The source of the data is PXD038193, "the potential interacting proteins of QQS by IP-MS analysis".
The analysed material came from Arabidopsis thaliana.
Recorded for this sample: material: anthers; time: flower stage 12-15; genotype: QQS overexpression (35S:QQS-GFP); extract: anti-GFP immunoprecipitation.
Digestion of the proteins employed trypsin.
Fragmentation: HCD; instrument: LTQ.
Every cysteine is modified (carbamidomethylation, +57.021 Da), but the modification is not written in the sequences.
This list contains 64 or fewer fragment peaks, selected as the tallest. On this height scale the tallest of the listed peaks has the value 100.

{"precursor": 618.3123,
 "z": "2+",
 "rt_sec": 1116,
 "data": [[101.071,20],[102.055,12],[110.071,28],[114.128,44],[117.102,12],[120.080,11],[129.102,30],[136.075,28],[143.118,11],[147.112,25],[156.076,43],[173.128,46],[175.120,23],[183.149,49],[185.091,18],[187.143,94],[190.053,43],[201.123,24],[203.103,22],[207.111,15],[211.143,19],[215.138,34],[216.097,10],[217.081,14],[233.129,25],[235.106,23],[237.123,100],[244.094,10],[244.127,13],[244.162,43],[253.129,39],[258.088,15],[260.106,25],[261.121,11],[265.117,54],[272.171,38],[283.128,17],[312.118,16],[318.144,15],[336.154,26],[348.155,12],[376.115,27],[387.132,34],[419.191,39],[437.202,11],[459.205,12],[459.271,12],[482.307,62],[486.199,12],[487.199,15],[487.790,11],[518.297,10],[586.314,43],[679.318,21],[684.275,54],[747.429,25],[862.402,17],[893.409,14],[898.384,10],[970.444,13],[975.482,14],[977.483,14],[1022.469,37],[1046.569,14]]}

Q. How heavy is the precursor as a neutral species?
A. M = (m/z − 1.00728) × 2 = 1234.610 Da.

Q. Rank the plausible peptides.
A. [Acetyl]-M[Oxidation]EGIQHPIPR
Estimated confidence: high, 99%
Competing matches: none

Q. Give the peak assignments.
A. y1 175.120; y2 272.171; y4 482.307; y6 747.429; y8^2 459.271; y9 1046.569; b1 190.053; b3 376.115; b3-CH4SO 312.118; parent-CH4SO^2 586.314; immonium Q 101.071; immonium E 102.055; immonium H 110.071

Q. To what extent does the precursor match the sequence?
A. With a calculated m/z of 618.3137, the error comes to -2.3 ppm.

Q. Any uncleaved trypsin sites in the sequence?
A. There are none.